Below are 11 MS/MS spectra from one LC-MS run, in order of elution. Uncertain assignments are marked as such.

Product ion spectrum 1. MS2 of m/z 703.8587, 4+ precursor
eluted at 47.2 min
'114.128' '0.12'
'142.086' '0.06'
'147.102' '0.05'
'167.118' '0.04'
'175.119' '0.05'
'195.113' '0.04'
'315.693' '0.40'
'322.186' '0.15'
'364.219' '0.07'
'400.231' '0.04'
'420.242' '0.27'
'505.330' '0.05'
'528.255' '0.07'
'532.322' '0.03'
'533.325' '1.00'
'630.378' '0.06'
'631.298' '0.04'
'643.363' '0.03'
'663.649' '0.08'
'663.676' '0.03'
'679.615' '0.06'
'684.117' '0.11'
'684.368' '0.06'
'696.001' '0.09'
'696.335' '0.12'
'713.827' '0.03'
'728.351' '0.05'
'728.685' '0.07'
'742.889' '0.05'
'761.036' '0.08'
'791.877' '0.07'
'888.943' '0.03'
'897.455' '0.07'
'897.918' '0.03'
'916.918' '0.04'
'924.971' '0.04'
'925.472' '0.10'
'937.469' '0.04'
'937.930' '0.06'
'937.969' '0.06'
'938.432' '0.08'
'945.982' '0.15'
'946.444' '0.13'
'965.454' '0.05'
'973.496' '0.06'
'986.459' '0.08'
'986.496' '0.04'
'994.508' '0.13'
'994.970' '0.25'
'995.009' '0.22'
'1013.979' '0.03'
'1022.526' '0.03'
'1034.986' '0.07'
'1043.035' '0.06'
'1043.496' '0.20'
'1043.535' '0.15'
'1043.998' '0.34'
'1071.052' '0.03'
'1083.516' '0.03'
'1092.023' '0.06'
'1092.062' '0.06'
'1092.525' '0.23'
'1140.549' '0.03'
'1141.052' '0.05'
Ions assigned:
  533.325 b2+
  1043.998 y18++ M+1
  420.242 b1+
  994.970 y17++
  995.009 y18-H3PO4++ M+1
  1043.496 y18++
  322.186 y5++
  945.982 y17-H3PO4++
  946.444 y16++
  994.508 y18-H3PO4++
  696.335 y18+++ M+1
  696.001 y18+++
  938.432 y16-NH3++ M+1
  986.459 y17-NH3++
  663.649 y17+++
  728.685 y19+++ M+1
  897.455 y16-H3PO4++
  791.877 y13++
  1034.986 y18-NH3++
  528.255 y13+++
  1092.023 y19++
  937.930 y16-NH3++
  630.378 b3+
  1043.035 y19-H3PO4++
  175.119 y1+
  1141.052 y20++ M+1
  728.351 y19+++
  505.330 a2+
  742.889 y13-H3PO4++
  195.113 int(PP)
  400.231 y3+
  167.118 int(PP-CO)
  631.298 y16+++
  713.827 y12++
  643.363 y5+
  897.918 y15++
  1140.549 y20++
  1083.516 y19-NH3++
Peptide candidates:
  (tmtpro)-DLPPPPPPDRPYS(ph)VGAESRPQR, fairly high, 85%
  (tmtpro)-DLPPPPPPDRPYSVGAES(ph)RPQR, very low, 5%
  (tmtpro)-DLPPPPPPDRPY(ph)SVGAESRPQR, very low, 5%
These differ only in where the modification sits.

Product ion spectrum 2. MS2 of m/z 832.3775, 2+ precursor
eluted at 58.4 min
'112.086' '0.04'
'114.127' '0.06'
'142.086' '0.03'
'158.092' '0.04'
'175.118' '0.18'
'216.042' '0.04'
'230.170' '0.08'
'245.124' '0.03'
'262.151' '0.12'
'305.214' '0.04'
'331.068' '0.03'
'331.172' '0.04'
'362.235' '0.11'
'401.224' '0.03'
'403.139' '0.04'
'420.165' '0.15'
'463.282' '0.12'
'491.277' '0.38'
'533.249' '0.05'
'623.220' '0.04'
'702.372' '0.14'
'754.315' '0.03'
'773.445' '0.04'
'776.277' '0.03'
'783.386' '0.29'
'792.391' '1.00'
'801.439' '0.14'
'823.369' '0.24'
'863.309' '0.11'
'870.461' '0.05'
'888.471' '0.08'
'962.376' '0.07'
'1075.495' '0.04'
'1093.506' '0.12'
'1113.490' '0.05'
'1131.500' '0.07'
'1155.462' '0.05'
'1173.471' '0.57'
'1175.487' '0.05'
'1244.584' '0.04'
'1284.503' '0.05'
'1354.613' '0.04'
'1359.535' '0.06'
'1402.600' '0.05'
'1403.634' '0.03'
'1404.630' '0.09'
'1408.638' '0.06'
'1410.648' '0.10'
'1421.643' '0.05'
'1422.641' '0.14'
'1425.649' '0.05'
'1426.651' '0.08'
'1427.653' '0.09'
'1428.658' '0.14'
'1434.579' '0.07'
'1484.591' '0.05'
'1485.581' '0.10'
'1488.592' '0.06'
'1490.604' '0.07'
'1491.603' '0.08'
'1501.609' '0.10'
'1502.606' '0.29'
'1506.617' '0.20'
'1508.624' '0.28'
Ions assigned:
  1173.471 y10+
  783.386 precursor-H3PO4++
  823.369 precursor-H2O++
  175.118 y1+
  262.151 y2+
  962.376 y8+
  1155.462 y10-H2O+
  1402.600 b9+
  1075.495 y10-H3PO4+
  305.214 intact tag
  158.092 y1-NH3+
  112.086 Imm-R-NH3
  245.124 y2-NH3+
  776.277 y6-H2O+
Peptide candidates:
  (tmtpro)-WNPPAS(ph)AT(ph)LSR, fairly high, 85%

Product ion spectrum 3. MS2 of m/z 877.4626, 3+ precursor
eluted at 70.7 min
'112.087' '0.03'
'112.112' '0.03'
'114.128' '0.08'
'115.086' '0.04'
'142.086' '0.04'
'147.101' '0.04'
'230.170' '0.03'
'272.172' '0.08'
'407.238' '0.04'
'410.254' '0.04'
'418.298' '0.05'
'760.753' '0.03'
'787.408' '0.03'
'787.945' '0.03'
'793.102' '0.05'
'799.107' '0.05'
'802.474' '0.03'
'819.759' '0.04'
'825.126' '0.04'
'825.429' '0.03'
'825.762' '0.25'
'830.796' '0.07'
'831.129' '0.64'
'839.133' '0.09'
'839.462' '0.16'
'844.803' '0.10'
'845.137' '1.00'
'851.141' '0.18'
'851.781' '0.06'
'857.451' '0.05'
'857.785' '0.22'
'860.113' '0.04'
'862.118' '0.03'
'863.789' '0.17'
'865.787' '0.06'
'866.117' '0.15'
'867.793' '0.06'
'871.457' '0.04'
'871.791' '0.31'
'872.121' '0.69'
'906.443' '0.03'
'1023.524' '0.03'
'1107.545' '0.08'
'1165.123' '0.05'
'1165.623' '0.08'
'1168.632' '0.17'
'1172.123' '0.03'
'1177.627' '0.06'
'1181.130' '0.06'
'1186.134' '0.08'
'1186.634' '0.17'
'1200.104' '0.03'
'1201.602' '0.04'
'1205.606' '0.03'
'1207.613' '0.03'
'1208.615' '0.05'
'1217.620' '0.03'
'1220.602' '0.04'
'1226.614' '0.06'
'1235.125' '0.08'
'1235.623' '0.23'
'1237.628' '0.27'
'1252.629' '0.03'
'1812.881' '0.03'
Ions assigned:
  872.121 precursor-NH3+++ M+1
  871.791 precursor-NH3+++
  844.803 precursor-H3PO4+++
  272.172 y2+
  418.298 b1+
  871.457 precursor-H2O+++
  407.238 y8++
  410.254 b5++
  787.945 b14++
  112.087 Imm-R-NH3
  906.443 y18++
  802.474 b5-NH3+
Peptide candidates:
  (tmtpro)-LSSARPGGLGSSSLY(ph)GLGASRPR, low, 40%
  (tmtpro)-LSSARPGGLGSSSLYGLGAS(ph)RPR, very low, 10%
These differ only in where the modification sits.

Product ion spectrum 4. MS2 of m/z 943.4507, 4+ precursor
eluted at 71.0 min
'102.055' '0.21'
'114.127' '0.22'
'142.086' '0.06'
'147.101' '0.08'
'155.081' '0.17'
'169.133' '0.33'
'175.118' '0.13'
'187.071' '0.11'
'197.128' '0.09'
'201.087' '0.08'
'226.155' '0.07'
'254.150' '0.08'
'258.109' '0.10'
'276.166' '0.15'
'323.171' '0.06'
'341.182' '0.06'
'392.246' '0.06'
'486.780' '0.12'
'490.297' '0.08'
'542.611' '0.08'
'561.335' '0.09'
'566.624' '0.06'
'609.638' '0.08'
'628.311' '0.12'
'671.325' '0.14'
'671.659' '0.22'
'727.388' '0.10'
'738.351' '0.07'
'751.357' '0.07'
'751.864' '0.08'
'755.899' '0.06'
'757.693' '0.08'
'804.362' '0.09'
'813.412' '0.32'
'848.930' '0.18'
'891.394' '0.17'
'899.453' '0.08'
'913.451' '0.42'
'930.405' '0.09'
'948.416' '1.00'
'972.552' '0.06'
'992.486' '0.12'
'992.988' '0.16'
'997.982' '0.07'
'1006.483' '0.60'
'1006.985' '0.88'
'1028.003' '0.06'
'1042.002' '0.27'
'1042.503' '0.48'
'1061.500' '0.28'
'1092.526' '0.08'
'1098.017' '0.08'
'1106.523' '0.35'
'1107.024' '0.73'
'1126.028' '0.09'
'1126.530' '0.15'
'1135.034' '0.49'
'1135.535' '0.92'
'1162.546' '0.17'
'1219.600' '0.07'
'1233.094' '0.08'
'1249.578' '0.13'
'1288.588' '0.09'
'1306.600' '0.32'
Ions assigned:
  948.416 y8+
  1135.535 b20++ M+1
  1006.985 b17++ M+1
  1107.024 b19++ M+1
  1006.483 b17++
  1135.034 b20++
  1042.503 b18++ M+1
  913.451 b15++
  1106.523 b19++
  169.133 int(PV-CO)
  1306.600 y12+
  813.412 b13++
  1061.500 y9+
  1042.002 b18++
  671.659 b17+++ M+1
  102.055 Imm-E
  848.930 b14++
  891.394 y7+
  1162.546 y10+
  155.081 int(PG)
  276.166 y2+
  1126.530 b20-NH3++
  671.325 b17+++
  175.118 y1+
  1249.578 y11+
  486.780 b6++
  628.311 b16+++
  187.071 int(EG)
  727.388 b11++
  258.109 int(AEG)
  804.362 y6+
  930.405 y8-H2O+
  1288.588 y12-H2O+
  561.335 y5+
  197.128 int(PV)
  1126.028 b20-H2O++
  201.087 int(AE)
  490.297 y4+
  1098.017 b19-NH3++
  542.611 b13+++
  1233.094 b22++
  751.864 y14++
  254.150 int(GPV)
  972.552 b6+
  392.246 b1+
  755.899 b12++
  341.182 int(PVGS)
Peptide candidates:
  (tmtpro)-SHSLSRPGPTEGDAEGEAEGPVGSTLGSY(ph)ATLTR, high, 99%

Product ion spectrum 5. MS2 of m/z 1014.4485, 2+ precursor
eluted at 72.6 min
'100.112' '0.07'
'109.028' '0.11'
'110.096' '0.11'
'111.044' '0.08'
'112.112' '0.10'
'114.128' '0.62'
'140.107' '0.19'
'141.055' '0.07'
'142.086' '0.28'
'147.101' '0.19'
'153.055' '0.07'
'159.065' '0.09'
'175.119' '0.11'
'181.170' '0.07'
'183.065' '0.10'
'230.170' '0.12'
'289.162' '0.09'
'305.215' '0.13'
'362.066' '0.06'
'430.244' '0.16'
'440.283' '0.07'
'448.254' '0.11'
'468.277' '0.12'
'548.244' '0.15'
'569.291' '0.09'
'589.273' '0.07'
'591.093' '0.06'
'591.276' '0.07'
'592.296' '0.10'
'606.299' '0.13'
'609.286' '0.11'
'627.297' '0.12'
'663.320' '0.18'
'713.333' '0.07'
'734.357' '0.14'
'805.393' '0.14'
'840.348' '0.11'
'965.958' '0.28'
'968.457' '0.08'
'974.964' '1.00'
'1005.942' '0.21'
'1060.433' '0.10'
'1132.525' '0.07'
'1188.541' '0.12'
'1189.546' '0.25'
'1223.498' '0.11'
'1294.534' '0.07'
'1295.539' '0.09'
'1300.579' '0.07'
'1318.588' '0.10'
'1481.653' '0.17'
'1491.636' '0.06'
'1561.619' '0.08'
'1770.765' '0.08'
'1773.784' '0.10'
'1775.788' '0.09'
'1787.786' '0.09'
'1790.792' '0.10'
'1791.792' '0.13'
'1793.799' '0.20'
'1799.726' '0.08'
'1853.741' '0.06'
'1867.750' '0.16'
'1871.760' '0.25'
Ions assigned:
  663.320 y7+
  805.393 y9+
  734.357 y8+
  305.215 intact tag
  606.299 y6+
  1188.541 y12+
  468.277 b1+
  840.348 b3+
  1223.498 b6+
  175.119 y1+
  1060.433 b5+
  289.162 y3+
  1295.539 b7+ M+1
  968.457 y10+
  1294.534 b7+
  589.273 y6-NH3+
  440.283 a1+
Peptide candidates:
  (tmtpro)-YY(ph)EGYYAAGPGYGGR, medium, 70%
  (tmtpro)-Y(ph)YEGYYAAGPGYGGR, very low, 30%
These differ only in where the modification sits.

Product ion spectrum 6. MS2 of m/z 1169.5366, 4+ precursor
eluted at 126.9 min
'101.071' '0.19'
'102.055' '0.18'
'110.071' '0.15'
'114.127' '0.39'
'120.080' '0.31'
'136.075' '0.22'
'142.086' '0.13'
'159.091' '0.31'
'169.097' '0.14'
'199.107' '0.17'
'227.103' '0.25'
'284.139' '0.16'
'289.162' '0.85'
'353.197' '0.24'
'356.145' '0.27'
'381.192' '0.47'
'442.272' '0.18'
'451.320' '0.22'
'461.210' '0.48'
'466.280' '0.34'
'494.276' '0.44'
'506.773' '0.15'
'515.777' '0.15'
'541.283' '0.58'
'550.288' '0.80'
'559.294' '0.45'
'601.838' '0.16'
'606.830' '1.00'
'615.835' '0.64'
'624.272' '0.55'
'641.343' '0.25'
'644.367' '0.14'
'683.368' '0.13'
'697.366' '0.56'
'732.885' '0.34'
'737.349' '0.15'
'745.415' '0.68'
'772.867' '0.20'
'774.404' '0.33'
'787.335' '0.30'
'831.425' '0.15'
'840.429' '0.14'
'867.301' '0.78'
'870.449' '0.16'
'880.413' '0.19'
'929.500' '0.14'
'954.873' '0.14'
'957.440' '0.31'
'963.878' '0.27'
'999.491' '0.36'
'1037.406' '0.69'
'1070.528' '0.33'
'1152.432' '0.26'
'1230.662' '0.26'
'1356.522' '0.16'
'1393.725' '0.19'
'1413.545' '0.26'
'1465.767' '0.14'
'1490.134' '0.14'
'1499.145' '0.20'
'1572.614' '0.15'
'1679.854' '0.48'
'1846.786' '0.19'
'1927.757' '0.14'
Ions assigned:
  606.830 b9-H2O++
  289.162 y2+
  550.288 b8-H2O++
  867.301 y6+
  1037.406 y8+
  745.415 b4+
  615.835 b9++
  697.366 b10++
  624.272 y5+
  461.210 y4+
  1679.854 b13+
  381.192 int(PPW)
  559.294 b8++
  494.276 int(PPWI)
  732.885 b11++
  774.404 b12-H2O++
  159.091 Imm-W
  120.080 Imm-F
  963.878 y17++
  356.145 int(PEE)
  1230.662 b9+
  1413.545 y12+
  1152.432 y9+
  641.343 int(PPWIF)
  227.103 int(PE)
  136.075 Imm-Y
  1393.725 b10+
  101.071 Imm-Q
  102.055 Imm-E
  442.272 b1+
  199.107 int(TP)
  284.139 int(PW)
  1356.522 y11+
  506.773 b7-H2O++
  831.425 b13-H2O++
  515.777 b7++
  110.071 Imm-H
  644.367 b3+
  840.429 b13++
  1490.134 y26-NH3++
  954.873 y17-H2O++
  929.500 b6+
  169.097 int(AP)
Peptide candidates:
  (tmtpro)-HTTTPSTSLYATNPPWIFTQEAPEEGTGGFDGIY(ph)YGDNR, fairly high, 90%
  (tmtpro)-HTTTPSTSLYATNPPWIFTQEAPEEGTGGFDGIYY(ph)GDNR, very low, 5%
These differ only in where the modification sits.

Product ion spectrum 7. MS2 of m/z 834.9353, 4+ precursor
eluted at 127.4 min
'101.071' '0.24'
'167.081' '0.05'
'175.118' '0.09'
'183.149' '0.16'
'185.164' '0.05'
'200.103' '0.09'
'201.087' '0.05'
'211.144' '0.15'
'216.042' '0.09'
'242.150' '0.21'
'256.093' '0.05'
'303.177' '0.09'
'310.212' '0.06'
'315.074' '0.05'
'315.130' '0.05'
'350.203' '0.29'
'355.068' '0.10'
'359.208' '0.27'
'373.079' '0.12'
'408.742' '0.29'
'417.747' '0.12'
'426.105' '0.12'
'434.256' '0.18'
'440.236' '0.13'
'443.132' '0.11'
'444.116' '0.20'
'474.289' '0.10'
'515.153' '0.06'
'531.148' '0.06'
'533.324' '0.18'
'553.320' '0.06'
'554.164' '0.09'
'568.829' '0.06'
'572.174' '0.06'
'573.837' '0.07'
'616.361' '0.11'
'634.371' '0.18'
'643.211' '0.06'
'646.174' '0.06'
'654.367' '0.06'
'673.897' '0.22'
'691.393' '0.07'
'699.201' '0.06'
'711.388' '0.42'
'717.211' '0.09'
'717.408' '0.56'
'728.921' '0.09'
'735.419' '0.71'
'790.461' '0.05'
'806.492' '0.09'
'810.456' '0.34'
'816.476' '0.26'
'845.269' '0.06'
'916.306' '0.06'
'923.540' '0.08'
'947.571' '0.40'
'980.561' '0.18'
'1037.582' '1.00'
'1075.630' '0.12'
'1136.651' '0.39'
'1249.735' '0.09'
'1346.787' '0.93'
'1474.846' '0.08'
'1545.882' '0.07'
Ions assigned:
  1037.582 y10+
  1346.787 y13+
  735.419 b4+
  717.408 b4-H2O+
  711.388 y6+
  947.571 b6+
  1136.651 y11+
  810.456 y7+
  816.476 b5-H2O+
  101.071 Imm-Q
  673.897 y13++
  242.150 int(LQ)
  444.116 int(AEY(ph))
  634.371 b3+
  533.324 b2+
  980.561 y9+
  434.256 b1+
  183.149 int(PL-CO)
  211.144 int(PL)
  440.236 y3+
  373.079 int(EY(ph))
  1075.630 b7+
  426.105 int(AEY(ph)-H2O)
  616.361 b3-H2O+
  443.132 int(Y(ph)AQ)
  355.068 int(EY(ph)-H2O)
  1249.735 y12+
  303.177 y2+
  728.921 y14-H2O++
  175.118 y1+
  200.103 int(QA)
  216.042 Imm-Y(ph)
  1474.846 y14+
  923.540 y8+
  1545.882 y15+
  531.148 int(SAEY(ph))
  553.320 y4+
  515.153 int(AEY(ph)A)
  572.174 int(EY(ph)AQ)
  654.367 y5+
  568.829 y11++
  310.212 int(PLV)
  315.130 int(QAD)
  201.087 int(AE)
  315.074 int(Y(ph)A)
Peptide candidates:
  (tmtpro)-EVTTVLQADSAEY(ph)AQPLVGGIVGTLHQR, fairly high, 90%
  (tmtpro)-EVTTVLQADS(ph)AEYAQPLVGGIVGTLHQR, very low, 10%
These differ only in where the modification sits.

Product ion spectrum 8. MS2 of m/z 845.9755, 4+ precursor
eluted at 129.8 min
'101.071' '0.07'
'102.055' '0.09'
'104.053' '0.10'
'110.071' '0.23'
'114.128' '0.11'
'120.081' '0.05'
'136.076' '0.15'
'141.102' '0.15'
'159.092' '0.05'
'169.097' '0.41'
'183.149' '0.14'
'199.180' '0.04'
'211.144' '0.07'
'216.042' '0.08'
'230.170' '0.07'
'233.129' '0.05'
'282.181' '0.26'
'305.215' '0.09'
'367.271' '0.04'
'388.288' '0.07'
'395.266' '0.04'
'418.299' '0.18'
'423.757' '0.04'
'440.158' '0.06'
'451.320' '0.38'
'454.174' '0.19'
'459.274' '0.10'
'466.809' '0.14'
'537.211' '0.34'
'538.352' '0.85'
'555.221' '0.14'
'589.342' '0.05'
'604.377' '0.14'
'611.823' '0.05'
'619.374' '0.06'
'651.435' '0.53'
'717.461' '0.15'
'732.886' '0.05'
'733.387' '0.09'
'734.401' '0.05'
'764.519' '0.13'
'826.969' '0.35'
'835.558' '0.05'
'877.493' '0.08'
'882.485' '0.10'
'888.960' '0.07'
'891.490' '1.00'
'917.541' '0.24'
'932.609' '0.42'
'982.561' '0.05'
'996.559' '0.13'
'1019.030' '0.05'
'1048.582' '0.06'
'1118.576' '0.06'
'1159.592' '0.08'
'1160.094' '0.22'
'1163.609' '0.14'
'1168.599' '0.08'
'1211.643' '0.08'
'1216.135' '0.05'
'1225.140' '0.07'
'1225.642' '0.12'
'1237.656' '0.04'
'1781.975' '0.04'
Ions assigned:
  891.490 b10++
  538.352 y2+
  651.435 y3+
  932.609 y6+
  169.097 int(PA)
  451.320 y1+
  826.969 b9++
  282.181 int(LPA)
  917.541 b5+
  1160.094 b14-NH3++
  454.174 int(PIY(ph))
  418.299 b1+
  717.461 b3+
  136.076 Imm-Y
  141.102 int(PA-CO)
  555.221 int(PIY(ph)T)
  1163.609 b7+
  183.149 int(PI-CO)
  604.377 b2+
  466.809 y6++
  996.559 b12++
  764.519 y4+
  1225.642 b15++ M+1
  104.053 Imm-M
  882.485 b10-H2O++
  102.055 Imm-E
  305.215 intact tag
  1159.592 b14-H2O++
  216.042 Imm-Y(ph)
  1168.599 b14++
  1225.140 b15++
  211.144 int(PI)
  619.374 int(GK(tmtpro)E)
  1048.582 b6+
  734.401 int(DGK(tmtpro)E)
  835.558 y5+
  1216.135 b15-H2O++
  159.092 Imm-W
  395.266 int(LPAI)
  1781.975 b10+
Peptide candidates:
  (tmtpro)-LWLEAMDGK(tmtpro)EPIY(ph)TLPAIISK(tmtpro), high, 98%

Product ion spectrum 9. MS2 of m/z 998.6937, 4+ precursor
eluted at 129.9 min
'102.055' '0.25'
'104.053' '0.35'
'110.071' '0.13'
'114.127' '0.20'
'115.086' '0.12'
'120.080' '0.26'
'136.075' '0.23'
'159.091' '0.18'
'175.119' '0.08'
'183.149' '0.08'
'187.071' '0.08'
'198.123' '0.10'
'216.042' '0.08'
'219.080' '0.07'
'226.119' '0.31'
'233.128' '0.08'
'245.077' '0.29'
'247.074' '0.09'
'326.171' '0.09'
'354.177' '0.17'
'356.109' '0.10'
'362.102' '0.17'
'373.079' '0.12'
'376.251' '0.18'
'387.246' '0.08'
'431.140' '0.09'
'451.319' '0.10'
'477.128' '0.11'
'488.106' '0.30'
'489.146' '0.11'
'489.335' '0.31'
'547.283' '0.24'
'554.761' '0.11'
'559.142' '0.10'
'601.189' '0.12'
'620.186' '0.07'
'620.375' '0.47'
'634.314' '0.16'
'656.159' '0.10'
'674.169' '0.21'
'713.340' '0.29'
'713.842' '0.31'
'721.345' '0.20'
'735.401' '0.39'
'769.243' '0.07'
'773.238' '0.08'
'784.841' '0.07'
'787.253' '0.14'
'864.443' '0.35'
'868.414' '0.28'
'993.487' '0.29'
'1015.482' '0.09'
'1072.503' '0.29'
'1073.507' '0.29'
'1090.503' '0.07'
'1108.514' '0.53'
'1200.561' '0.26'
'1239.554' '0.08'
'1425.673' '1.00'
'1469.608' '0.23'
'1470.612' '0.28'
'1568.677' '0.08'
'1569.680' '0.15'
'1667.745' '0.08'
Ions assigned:
  1425.673 y13+
  1108.514 b7+
  620.375 b3+
  735.401 b4+
  864.443 b5+
  104.053 Imm-M
  226.119 int(PQ)
  713.842 y13++ M+1
  489.335 b2+
  488.106 int(DEY(ph))
  993.487 b6+
  1073.507 y10+ M+1
  245.077 int(DE)
  1072.503 y10+
  713.340 y13++
  1470.612 b10+ M+1
  868.414 y8+
  1200.561 y11+
  120.080 Imm-F
  102.055 Imm-E
  547.283 y5+
  1469.608 b10+
  136.075 Imm-Y
  721.345 y7+
  376.251 b1+
  354.177 int(PQQ)
  362.102 int(DMD)
  634.314 y6+
  1569.680 b11+ M+1
  373.079 int(EY(ph))
  601.189 int(DEY(ph)L)
  477.128 int(DMDD)
  489.146 int(DEED)
  198.123 int(PQ-CO)
  559.142 int(ADEY(ph))
  1015.482 y9+
  247.074 int(MD)
  431.140 int(DADE)
  1568.677 b11+
  187.071 int(DA)
  1667.745 b12+
  216.042 Imm-Y(ph)
  1239.554 b8+
  175.119 y1+
  219.080 int(MD-CO)
  1090.503 b7-H2O+
Peptide candidates:
  (tmtpro)-ALMDEEDMDDVVDADEY(ph)LIPQQGFFSSPSTSR, high, 99%

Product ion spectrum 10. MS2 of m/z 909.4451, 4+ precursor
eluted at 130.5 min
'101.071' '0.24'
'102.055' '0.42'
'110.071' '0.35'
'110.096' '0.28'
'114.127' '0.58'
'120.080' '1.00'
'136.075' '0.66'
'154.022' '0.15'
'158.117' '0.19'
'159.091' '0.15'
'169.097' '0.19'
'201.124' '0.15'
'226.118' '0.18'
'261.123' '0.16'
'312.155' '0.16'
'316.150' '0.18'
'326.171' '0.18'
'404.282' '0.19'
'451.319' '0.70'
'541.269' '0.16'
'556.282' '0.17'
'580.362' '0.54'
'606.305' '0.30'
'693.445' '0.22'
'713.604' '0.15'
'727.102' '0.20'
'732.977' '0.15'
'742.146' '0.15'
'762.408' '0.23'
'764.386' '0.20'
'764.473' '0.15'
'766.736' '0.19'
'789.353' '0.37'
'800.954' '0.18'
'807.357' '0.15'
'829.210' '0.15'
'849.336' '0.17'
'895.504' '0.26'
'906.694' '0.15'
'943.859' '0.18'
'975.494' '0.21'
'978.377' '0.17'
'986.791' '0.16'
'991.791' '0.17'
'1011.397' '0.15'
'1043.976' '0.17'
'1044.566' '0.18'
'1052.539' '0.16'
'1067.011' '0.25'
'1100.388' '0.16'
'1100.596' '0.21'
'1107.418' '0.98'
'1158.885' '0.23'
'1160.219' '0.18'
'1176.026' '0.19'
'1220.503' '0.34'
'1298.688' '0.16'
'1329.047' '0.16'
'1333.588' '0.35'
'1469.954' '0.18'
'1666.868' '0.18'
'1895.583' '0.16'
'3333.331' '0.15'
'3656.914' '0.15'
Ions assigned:
  120.080 Imm-F
  1107.418 b6+
  451.319 y1+
  136.075 Imm-Y
  580.362 y2+
  102.055 Imm-E
  1333.588 b8+
  1220.503 b7+
  606.305 b3+
  895.504 y5+
  101.071 Imm-Q
  693.445 y3+
  316.150 int(SDL)
  978.377 b5+
  849.336 b4+
  1298.688 y9+
Peptide candidates:
  (tmtpro)-DGEY(ph)EELLNSSSISSLLDAQGFSDLEK(tmtpro), fairly high, 90%

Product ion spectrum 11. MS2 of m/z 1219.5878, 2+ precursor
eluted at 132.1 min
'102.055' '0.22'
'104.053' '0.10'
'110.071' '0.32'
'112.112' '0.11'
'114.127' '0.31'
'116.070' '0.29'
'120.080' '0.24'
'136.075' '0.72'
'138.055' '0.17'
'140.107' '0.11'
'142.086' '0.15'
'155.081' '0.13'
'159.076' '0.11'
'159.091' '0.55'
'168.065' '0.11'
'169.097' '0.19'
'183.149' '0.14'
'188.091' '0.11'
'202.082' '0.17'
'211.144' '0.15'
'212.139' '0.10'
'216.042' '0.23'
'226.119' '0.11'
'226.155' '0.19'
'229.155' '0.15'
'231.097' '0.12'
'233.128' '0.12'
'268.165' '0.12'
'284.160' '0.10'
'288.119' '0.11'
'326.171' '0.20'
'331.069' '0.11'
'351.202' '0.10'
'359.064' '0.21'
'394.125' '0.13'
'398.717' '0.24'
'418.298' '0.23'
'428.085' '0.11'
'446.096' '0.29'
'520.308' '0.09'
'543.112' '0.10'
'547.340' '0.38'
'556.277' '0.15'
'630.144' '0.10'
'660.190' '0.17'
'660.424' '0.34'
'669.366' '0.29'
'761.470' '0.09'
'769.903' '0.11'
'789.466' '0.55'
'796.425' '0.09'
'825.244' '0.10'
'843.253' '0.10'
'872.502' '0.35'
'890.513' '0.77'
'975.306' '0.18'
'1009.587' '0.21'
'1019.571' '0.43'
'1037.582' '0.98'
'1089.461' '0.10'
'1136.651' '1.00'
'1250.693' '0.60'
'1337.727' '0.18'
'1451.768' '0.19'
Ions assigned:
  1136.651 b7+
  1037.582 b6+
  890.513 b5+
  136.075 Imm-Y
  1250.693 b8+
  789.466 b4+
  1019.571 b6-H2O+
  547.340 b2+
  872.502 b5-H2O+
  660.424 b3+
  116.070 y1+
  446.096 int(SDY(ph))
  120.080 Imm-F
  216.042 Imm-Y(ph)
  418.298 b1+
  102.055 Imm-E
  1009.587 a6+
  359.064 int(DY(ph))
  1451.768 b10+
  1337.727 b9+
  202.082 int(NS)
  229.155 y2+
  211.144 y2-H2O+
  231.097 int(ET)
  331.069 int(DY(ph)-CO)
  428.085 int(SDY(ph)-H2O)
  761.470 a4+
Peptide candidates:
  (tmtpro)-LELETFVNSNSDY(ph)VDVLP, fairly high, 95%

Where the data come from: Sampled organism(s): Homo sapiens. The study asks how KRAS-mutant pancreatic cancer cells adapt to (K)RAS inhibitors, using temporal phosphotyrosine profiling after treatment of cell lines and patient-derived models. Treatment time points are multiplexed with TMT, so each run holds several conditions of one model. Recorded for this sample: strain: Panc 04.03; material: pancreatic cancer cells. Enzyme used for proteolysis: trypsin. MS/MS on Orbitrap Exploris 480, fragmentation by HCD.